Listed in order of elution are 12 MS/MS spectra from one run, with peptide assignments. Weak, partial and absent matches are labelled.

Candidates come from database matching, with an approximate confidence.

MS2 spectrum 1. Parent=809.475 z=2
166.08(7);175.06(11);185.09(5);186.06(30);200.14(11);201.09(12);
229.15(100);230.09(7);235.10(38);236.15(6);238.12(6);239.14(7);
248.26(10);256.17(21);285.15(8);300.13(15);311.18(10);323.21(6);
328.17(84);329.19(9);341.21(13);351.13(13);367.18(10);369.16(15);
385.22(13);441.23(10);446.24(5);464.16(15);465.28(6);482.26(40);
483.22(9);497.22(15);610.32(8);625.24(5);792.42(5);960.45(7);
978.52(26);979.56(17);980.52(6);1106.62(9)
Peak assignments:
201.09  a2+
229.15  b2+
248.26  y2+
300.13  a3+
311.18  b3-NH3+
328.17  b3+
367.18  y3-H2O+
369.16  b7++
385.22  y3+
441.23  b4+
482.26  y4+
483.22  y4+ 13C
610.32  y5+
960.45  y9-H2O+
978.52  y9+
979.56  y9+ 13C
1106.62  y10+
Suggested sequence: (carb)-GQVLAKPGTIKPHTK [0.85]
Mods: carbamylation on the N-terminus
Explained intensity: 61%
Cleavages seen: 10 of 14
Precursor neutral mass: 1616.935 Da

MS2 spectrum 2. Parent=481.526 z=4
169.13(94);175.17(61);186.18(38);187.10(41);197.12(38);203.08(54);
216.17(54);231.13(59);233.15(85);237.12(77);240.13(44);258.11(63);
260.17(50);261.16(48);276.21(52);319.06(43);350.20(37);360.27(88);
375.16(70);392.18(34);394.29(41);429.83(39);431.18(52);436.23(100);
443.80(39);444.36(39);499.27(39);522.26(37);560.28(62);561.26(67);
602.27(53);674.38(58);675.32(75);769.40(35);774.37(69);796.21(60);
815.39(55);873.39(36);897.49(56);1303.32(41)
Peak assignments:
276.21  y2+
375.16  y3+
394.29  b3+
443.80  b8++
522.26  b4+
602.27  y6+
815.39  b7+
Suggested sequence: KHQKPVPALN(-nh3)QPGGIVEK [0.55] / KHQKPVPALNQ(-nh3)PGGIVEK [0.15]
The doubt is over which residue is modified.
Precursor neutral mass: 1922.075 Da

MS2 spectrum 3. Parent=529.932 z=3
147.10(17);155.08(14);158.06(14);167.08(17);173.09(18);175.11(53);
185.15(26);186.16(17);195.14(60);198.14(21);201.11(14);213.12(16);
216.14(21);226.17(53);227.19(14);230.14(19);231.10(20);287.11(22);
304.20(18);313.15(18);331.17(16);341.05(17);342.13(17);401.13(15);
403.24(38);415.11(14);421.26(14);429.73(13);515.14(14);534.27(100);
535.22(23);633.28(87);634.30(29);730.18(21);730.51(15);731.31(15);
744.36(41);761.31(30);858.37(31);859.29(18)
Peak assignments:
158.06  y1-NH3+
175.11  y1+
198.14  b2-H2O+
216.14  b2+
287.11  y2-NH3+
304.20  y2+
313.15  b3-NH3+
403.24  y3+
429.73  y7++
534.27  y4+
535.22  y4+ 13C
633.28  y5+
634.30  y5+ 13C
730.18  b7+
744.36  y6-NH3+
761.31  y6+
858.37  y7+
859.29  y7+ 13C
Suggested sequence: SKNN(deam)GIDPQVMVER [0.70] / SKN(deam)NGIDPQVMVER [0.25]
The doubt is over which residue is modified.
Precursor neutral mass: 1586.774 Da

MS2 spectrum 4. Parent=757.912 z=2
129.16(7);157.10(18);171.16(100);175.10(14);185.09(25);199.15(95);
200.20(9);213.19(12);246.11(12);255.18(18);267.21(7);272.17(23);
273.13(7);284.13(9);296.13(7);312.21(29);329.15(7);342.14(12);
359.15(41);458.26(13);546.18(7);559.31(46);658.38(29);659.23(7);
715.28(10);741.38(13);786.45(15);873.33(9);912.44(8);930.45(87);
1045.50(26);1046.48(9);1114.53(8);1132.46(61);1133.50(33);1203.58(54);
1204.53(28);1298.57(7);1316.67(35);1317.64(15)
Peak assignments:
157.10  y1-H2O+
171.16  a2+
175.10  y1+
199.15  b2+
255.18  y2-NH3+
272.17  y2+
284.13  a3+
312.21  b3+
342.14  y3-NH3+
359.15  y3+
458.26  y4+
559.31  y5+
658.38  y6+
659.23  y6+ 13C
786.45  y7+
873.33  y8+
912.44  y9-H2O+
930.45  y9+
1045.50  y10+
1046.48  y10+ 13C
1114.53  y11-H2O+
1132.46  y11+
1133.50  y11+ 13C
1203.58  y12+
1204.53  y12+ 13C
1298.57  y13-H2O+
1316.67  y13+
1317.64  y13+ 13C
Suggested sequence: VVLASN(deam)GSQVTVSPR [0.40]
Precursor neutral mass: 1513.809 Da

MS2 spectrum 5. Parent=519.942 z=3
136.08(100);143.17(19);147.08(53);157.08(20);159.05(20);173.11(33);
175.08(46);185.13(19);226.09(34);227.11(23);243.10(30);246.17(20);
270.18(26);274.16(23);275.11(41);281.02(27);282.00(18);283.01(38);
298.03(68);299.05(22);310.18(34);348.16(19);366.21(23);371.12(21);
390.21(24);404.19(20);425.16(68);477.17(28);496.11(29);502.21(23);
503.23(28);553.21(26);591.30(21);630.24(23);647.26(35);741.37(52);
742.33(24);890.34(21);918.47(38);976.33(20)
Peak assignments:
136.08  Y immonium
147.08  y1+
275.11  y3+
390.21  y4+
477.17  b3+
503.23  y5+
630.24  b5-NH3+
647.26  b5+
918.47  b8+
Suggested sequence: (carb)-YRNIGISAHIDAGK [0.80]
Precursor neutral mass: 1556.804 Da

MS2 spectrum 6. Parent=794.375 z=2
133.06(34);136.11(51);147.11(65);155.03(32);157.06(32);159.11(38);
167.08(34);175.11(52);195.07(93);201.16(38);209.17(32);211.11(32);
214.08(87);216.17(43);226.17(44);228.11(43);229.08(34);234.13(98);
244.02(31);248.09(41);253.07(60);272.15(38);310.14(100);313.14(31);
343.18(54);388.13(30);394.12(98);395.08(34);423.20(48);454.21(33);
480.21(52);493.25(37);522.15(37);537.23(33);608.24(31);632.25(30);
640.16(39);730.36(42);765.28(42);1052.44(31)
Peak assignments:
147.11  y1+
214.08  b2-H2O+
234.13  y2+
313.14  b3-H2O+
388.13  b4+
394.12  y3+
395.08  y3+ 13C
493.25  y4+
608.24  y5+
640.16  b6+
Suggested sequence: (carb)-STVGHDLNLDVC(cam)SK [0.85]
Mods: carbamylation on the N-terminus and carbamidomethylation on C12
Explained intensity: 30%
Cleavages seen: 7 of 13
Precursor neutral mass: 1586.735 Da

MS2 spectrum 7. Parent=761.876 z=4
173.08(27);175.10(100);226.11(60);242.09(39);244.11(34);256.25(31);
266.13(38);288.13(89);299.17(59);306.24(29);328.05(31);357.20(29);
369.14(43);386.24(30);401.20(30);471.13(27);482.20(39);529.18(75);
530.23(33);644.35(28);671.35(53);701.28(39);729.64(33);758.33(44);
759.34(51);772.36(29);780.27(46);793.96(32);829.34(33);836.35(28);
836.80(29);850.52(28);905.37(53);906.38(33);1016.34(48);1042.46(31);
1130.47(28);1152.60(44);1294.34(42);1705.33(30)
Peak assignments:
175.10  y1+
288.13  y2+
401.20  y3+
529.18  y5+
530.23  y5+ 13C
644.35  y6+
701.28  y7+
758.33  y8+
850.52  b14++
905.37  y9+
906.38  y9+ 13C
1130.47  y11+
Suggested sequence: APSVHKYDTEDYRHVDPQFGGDGALLR via the M+1 peak [0.90]
Mods: none
Explained intensity: 36%
Cleavages seen: 10 of 26
Precursor neutral mass: 3043.475 Da (M+1 peak)

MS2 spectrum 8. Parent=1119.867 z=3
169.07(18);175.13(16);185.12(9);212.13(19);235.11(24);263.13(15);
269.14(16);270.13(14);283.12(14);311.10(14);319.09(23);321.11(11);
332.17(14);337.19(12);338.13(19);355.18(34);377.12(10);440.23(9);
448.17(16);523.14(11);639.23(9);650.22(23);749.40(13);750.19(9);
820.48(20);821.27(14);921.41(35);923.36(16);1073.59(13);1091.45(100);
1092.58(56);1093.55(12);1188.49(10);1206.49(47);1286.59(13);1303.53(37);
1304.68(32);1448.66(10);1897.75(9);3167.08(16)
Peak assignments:
175.13  y1+
235.11  a2+
263.13  b2+
319.09  y3+
448.17  y4+
639.23  b5+
650.22  y6+
749.40  y7+
820.48  y8+
921.41  y9+
923.36  b8+
1073.59  y11-H2O+
1091.45  y11+
1092.58  y11+ 13C
1188.49  y12-H2O+
1206.49  y12+
1286.59  y13-NH3+
1303.53  y13+
1304.68  y13+ 13C
Suggested sequence: YVDNFGKVTETYPANPNGSPN(deam)GITAVTTESGR [0.90]
Mods: deamidation on N21
Explained intensity: 64%
Cleavages seen: 13 of 31
Precursor neutral mass: 3356.579 Da

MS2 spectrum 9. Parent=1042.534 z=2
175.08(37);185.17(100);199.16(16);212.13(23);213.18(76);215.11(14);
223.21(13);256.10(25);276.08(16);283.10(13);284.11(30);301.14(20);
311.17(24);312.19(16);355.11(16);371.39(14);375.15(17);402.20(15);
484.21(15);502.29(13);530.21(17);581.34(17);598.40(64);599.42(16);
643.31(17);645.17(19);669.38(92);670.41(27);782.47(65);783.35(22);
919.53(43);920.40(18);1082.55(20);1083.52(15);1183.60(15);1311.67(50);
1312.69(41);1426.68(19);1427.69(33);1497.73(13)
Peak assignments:
175.08  y1+
185.17  a2+
213.18  b2+
284.11  a3+
312.19  b3+
484.21  y4-NH3+
581.34  y5-NH3+
598.40  y5+
599.42  y5+ 13C
669.38  y6+
670.41  y6+ 13C
782.47  y7+
783.35  y7+ 13C
919.53  y8+
920.40  y8+ 13C
1082.55  y9+
1083.52  y9+ 13C
1183.60  y10+
1311.67  y12+
1312.69  y12+ 13C
1426.68  y13+
1497.73  y14+
Suggested sequence: IVVDC(cam)AN(deam)GATYHIAPNVLR [0.98]
Mods: carbamidomethylation on C5 and deamidation on N7
Explained intensity: 71%
Cleavages seen: 12 of 18
Precursor neutral mass: 2083.053 Da

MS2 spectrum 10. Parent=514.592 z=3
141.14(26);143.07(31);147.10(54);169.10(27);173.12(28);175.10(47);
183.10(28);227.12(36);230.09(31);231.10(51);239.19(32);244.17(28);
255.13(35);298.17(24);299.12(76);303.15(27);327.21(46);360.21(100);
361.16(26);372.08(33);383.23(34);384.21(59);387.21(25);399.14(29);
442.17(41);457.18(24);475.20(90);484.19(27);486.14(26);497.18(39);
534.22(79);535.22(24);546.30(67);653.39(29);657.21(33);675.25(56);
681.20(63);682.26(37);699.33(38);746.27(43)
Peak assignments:
147.10  y1+
303.15  y3+
360.21  y4+
361.16  y4+ 13C
387.21  b3-H2O+
399.14  b6++
457.18  y5-H2O+
475.20  y5+
534.22  b9++ or b4-H2O+
546.30  y6+
675.25  y7+
699.33  b5+
746.27  y8+
Suggested sequence: EFKFFPAEAN(deam)GGVK [0.98]
Mods: deamidation on N10
Explained intensity: 40%
Cleavages seen: 8 of 13
Precursor neutral mass: 1540.754 Da

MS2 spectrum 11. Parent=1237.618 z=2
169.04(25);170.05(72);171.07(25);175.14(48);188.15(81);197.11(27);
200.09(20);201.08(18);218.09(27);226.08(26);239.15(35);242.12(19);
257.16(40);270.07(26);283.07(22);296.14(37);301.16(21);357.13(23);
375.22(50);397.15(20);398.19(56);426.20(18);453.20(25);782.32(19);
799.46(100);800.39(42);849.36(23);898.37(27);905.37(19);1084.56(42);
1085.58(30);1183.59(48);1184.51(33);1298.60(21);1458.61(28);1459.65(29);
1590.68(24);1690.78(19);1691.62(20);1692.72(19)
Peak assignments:
169.04  b2-NH3+
175.14  y1+
239.15  b3-H2O+
257.16  b3+
270.07  y2-H2O+
357.13  y3-H2O+
375.22  y3+
782.32  y7-NH3+
799.46  y7+
800.39  y7+ 13C
898.37  y8+
1084.56  y9+
1085.58  y9+ 13C
1183.59  y10+
1184.51  y10+ 13C
1298.60  y11+
1458.61  y12+
1459.65  y12+ 13C
1690.78  y14+
1691.62  y14+ 13C
Suggested sequence: GKAEPGDKTMC(cam)DVWVPVVESLR via the M+1 peak [0.90]
Mods: carbamidomethylation on C11
Explained intensity: 54%
Cleavages seen: 10 of 21
Precursor neutral mass: 2473.221 Da (M+1 peak)

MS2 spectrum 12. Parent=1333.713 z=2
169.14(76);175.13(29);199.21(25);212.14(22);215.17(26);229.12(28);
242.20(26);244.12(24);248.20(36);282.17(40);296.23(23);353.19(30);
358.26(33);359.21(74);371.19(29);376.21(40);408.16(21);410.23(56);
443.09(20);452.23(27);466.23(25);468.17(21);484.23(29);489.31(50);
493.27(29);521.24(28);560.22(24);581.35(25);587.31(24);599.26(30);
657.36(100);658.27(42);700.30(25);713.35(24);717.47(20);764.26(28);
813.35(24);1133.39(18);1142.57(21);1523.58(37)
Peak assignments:
215.17  a2+
248.20  y2+
353.19  b3-H2O+
359.21  y3-NH3+
371.19  b3+
376.21  y3+
466.23  b4-H2O+
484.23  b4+
489.31  y4+
560.22  y5+
581.35  b5-H2O+
599.26  b5+
657.36  y6+
658.27  y6+ 13C
Suggested sequence: ELKLDYELKPM(ox)DFSGIIPALQTK via the M+1 peak [0.90]
Mods: oxidation on M11
Explained intensity: 43%
Cleavages seen: 8 of 22
Precursor neutral mass: 2665.411 Da (M+1 peak)

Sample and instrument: Species sampled: Escherichia coli. The study compares the proteome of an ancestral methanol-dependent Escherichia coli strain (BW25113 ΔfrmA ΔtpiA expressing mdh, hps and phi) grown on methanol plus pyruvate with that of an evolved synthetic methylotroph grown on methanol alone. Five biological replicate cultures per strain were harvested at mid-exponential phase and analysed by label-free proteomics. Peptides were generated by digestion with trypsin. Note that the instrument was Orbitrap Fusion Lumos. The fragment scans are low resolution (about ±0.5 m/z).